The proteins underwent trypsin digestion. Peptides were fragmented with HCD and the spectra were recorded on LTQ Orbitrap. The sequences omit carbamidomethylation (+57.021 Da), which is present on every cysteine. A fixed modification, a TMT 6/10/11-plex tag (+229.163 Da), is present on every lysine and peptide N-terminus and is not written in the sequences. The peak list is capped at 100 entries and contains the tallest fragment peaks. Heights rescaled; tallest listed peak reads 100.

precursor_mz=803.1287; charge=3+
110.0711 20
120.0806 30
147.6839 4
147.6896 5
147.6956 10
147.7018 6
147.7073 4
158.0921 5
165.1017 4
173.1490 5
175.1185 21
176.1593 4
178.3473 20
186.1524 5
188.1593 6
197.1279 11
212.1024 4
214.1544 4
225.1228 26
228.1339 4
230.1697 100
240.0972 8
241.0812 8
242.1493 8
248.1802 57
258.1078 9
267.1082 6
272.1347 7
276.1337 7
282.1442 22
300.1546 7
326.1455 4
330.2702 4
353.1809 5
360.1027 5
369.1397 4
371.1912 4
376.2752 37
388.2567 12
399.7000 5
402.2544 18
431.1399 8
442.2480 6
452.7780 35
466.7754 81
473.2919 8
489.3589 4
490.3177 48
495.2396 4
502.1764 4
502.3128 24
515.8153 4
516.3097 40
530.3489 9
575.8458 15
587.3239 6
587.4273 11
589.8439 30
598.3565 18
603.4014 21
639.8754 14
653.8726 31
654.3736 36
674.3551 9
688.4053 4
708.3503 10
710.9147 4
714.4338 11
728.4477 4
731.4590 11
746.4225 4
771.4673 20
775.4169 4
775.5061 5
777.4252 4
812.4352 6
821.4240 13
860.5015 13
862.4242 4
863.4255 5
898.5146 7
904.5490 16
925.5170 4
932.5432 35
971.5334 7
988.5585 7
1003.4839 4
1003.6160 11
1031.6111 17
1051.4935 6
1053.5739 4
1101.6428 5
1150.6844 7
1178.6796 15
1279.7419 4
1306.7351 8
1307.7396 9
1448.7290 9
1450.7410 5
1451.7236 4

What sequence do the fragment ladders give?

The precursor at m/z 803.1287, charge 3+, has a neutral mass of 2406.364 Da.

The y series is read from the C-terminus and starts from water plus a proton (19.018):
y1 376.2752: +357.2574 = K(+229.16)
y2 490.3177: +114.0425 = N
y3 603.4014: +113.0837 = L/I
y4 731.4590: +128.0576 = Q
y5 860.5015: +129.0425 = E
y6 988.5585: +128.0570 = Q
y7 1101.6428: +113.0843 = L/I
End of the y ladder to MH+: 1305.73 = a gap, left open

b ladder, read from the N-terminal end, beginning with a proton (1.007):
b1 587.4273: +586.4200 = K(+229.16) with the terminal +229.16
b 932.5432: +345.1159 = a gap, left open
b 1031.6111: +99.0679 = V
b 1178.6796: +147.0685 = F
b 1306.7351: +128.0555 = Q

What the steps support is K(345.1159 Da)VFQLQEQLNK; they leave the rest open. Mass does not tell L from I, so L stands for either.

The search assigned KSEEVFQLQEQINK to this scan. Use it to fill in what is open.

345.1159: SEE, 345.117 by calculation
The peptide's calculated mass is 2406.373 Da.

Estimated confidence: very strong
Ions assigned:
mz,ion
376.2752,y1
490.3177,y2
603.4014,y3
731.4590,y4
860.5015,y5
988.5585,y6
1101.6428,y7
587.4273,b1
402.2544,b3(2+)
932.5432,b4
466.7754,b4(2+)
1031.6111,b5
516.3097,b5(2+)
1178.6796,b6
589.8439,b6(2+)
1306.7351,b7
653.8726,b7(2+)
473.2919,y2-NH3
714.4338,y4-NH3
971.5334,y6-NH3
775.5061,a3
904.5490,a4
1003.6160,a5
1150.6844,a6
353.1809,LQE-H2O internal
371.1912,LQE internal
120.0806,immonium F
230.1697,cleaved tag
654.3736,b7(2+)+i
1307.7396,b7+i